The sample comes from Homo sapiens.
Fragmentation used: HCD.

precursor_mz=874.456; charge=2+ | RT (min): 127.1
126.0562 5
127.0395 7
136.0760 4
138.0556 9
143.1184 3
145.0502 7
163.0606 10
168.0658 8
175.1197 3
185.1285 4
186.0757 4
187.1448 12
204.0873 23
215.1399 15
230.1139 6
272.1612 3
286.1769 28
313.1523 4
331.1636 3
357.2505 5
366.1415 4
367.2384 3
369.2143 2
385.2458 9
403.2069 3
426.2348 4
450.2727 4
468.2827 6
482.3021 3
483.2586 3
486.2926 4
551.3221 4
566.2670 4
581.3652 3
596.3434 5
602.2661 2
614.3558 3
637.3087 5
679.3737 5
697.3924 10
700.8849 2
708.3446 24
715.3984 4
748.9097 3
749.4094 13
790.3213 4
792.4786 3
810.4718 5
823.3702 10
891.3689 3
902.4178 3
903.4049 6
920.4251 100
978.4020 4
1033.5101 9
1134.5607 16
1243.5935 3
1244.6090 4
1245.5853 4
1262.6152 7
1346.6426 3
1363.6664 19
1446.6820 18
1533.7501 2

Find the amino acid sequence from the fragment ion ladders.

The precursor at m/z 874.456, charge 2+, has a neutral mass of 1746.897 Da.

Stepping through the y ions from the C-terminus, beginning from water plus a proton (19.018):
y1 175.1197: +156.1019 = R
y3 403.2069: +228.0872 = a gap that could be M + P, or N + N
y4 566.2670: +163.0601 = Y
y5 637.3087: +71.0417 = A
y6 708.3446: +71.0359 = A
y7 823.3702: +115.0256 = perhaps D
y8 920.4251: +97.0549 = P
y9 1033.5101: +113.0850 = L/I
y10 1134.5607: +101.0506 = T
y11 1262.6152: +128.0545 = Q
y12 1363.6664: +101.0512 = T
Mass difference, last y ion to MH+: 384.24 = a gap of unknown composition

The b series goes from the N-terminus, and its starting value is a proton (1.007):
b2 215.1399: +214.1326 = a gap that could be L/I + T
b3 286.1769: +71.0370 = A
b4 385.2458: +99.0689 = V
b5 486.2926: +101.0468 = T
b6 614.3558: +128.0632 = Q
b7 715.3984: +101.0426 = T

Result: {214.1326}AVTQTLP{115.0256}AAY{228.0872}R, incomplete where a mass is shown. L = Leu or Ile.

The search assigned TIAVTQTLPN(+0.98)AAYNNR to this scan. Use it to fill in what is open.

214.1326 = TI (calculated 214.132)
115.0256 = N(+0.98) (calculated 115.027)
228.0872 = NN (calculated 228.086)
Calculated mass 1746.890 Da; observed 1746.897 Da.

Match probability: 99%
Annotated peaks: 175.1197 = y1, 403.2069 = y3, 566.2670 = y4, 637.3087 = y5, 708.3446 = y6, 823.3702 = y7, 920.4251 = y8, 1033.5101 = y9, 1134.5607 = y10, 1262.6152 = y11, 1363.6664 = y12, 215.1399 = b2, 286.1769 = b3, 385.2458 = b4, 486.2926 = b5, 614.3558 = b6, 715.3984 = b7, 903.4049 = y8-NH3, 1244.6090 = y11-H2O, 1245.5853 = y11-NH3, 1346.6426 = y12-NH3, 367.2384 = b4-H2O, 468.2827 = b5-H2O, 596.3434 = b6-H2O, 697.3924 = b7-H2O, 810.4718 = b8-H2O, 187.1448 = a2, 357.2505 = a4, 185.1285 = IA internal, 230.1139 = TQ internal, 272.1612 = AVT internal, 313.1523 = TQT-H2O internal, 331.1636 = TQT internal, 136.0760 = Imm-Y